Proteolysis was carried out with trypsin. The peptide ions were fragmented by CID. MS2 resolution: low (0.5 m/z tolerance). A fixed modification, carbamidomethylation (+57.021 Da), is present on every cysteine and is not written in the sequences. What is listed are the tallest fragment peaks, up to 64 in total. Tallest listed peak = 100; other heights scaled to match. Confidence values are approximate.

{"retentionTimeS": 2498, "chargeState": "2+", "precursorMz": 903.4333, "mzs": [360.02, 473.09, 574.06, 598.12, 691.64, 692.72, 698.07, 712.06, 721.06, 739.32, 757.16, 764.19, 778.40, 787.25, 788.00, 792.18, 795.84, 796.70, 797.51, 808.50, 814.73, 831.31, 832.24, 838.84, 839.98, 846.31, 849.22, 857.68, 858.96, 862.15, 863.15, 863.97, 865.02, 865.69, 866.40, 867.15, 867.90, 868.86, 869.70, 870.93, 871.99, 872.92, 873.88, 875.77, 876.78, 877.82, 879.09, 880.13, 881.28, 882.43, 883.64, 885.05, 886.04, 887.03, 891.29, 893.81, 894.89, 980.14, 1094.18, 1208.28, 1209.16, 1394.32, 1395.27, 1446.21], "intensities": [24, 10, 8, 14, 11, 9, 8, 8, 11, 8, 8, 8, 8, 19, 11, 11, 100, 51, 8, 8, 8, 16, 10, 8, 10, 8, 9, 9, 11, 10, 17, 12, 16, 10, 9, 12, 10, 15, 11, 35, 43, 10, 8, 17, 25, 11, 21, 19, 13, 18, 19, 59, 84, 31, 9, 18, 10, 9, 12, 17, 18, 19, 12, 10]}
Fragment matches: y_3 at 360.02; y_4 at 473.09; y_5 at 574.06; y_6 at 721.06; y_7 at 792.18; y_8 at 879.09; y_9 at 980.14; y_10 at 1094.18; y_11 at 1208.28; y_12 at 1394.32; y_14^2 at 795.84; y_15^2 at 831.31; b_6 at 598.12; b_7 at 712.06; y_8-17 at 862.15; y_12 13C at 1395.27
ID: SGAPVWNNTSAM[+15.9949]TIGQR
Estimated probability: 99%
Error: -0.3 ppm | Matched intensity: 27% | Specificity: one end was not made by the enzyme